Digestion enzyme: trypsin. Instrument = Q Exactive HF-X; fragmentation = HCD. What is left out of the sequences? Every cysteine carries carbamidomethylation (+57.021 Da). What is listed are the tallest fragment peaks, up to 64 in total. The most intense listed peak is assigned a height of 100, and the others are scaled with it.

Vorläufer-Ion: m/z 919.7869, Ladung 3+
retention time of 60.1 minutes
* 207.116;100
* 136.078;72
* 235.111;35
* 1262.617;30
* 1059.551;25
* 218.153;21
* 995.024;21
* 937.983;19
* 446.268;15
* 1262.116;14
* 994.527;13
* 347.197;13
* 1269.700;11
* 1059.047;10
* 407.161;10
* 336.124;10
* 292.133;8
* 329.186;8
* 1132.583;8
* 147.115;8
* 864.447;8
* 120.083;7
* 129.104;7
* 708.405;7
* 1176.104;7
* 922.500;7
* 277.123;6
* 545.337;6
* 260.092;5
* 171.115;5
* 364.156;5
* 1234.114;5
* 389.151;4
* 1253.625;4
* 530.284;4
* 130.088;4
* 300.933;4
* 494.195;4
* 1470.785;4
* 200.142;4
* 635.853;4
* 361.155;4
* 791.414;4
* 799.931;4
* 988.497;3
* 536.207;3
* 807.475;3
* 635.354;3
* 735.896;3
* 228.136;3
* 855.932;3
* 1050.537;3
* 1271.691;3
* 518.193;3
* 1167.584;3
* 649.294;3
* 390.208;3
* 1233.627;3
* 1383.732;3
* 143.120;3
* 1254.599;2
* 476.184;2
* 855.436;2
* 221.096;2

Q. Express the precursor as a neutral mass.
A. Taking the proton mass 1.00728 off the m/z and then multiplying by 3 gives 2756.339 Da.

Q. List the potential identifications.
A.
1. AYGDSFELFEQSNPLHDVYVVEAK 99%

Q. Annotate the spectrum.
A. 120.083 (immonium F), 129.104 (y1-H2O), 130.088 (y1-NH3), 136.078 (immonium Y), 147.115 (y1), 200.142 (y2-H2O), 207.116 (a2), 218.153 (y2), 221.096 (int. YG), 235.111 (b2), 260.092 (int. GDS), 277.123 (int. FE), 292.133 (b3), 329.186 (y3-H2O), 336.124 (int. YGD), 347.197 (y3), 364.156 (int. SFE), 389.151 (b4-H2O), 390.208 (int. FEL), 407.161 (b4), 446.268 (y4), 476.184 (b5-H2O), 494.195 (b5), 530.284 (y9 2+), 545.337 (y5), 635.354 (y11 2+), 635.853 (y11 2+ 13C), 708.405 (y6), 735.896 (y13 2+), 791.414 (y14-NH3 2+), 799.931 (y14 2+), 807.475 (y7), 855.436 (y15-H2O 2+), 855.932 (y15-NH3 2+), 864.447 (y15 2+), 922.500 (y8), 937.983 (y16 2+), 994.527 (y17 2+), 995.024 (y17 2+ 13C), 1050.537 (y18-NH3 2+), 1059.047 (y18 2+), 1059.551 (y9), 1132.583 (y19 2+), 1167.584 (y20-NH3 2+), 1176.104 (y20 2+), 1262.116 (y22 2+), 1262.617 (y22 2+ 13C), 1269.700 (y11), 1383.732 (y12), 1470.785 (y13)

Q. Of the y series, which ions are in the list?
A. y1, y2, y3, y4, y5, y6, y7, y8, y9, y11, y12, y13, y14, y15, y16, y17, y18, y19, y20 and y22.

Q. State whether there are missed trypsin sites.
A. No, none.

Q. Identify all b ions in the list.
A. b2, b3, b4 and b5.

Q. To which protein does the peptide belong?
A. Cell division protein FtsX (ftsX, A0A2X0RF48, Brochothrix thermosphacta), residues 107 to 130 (other genes whose proteins hold it: 1).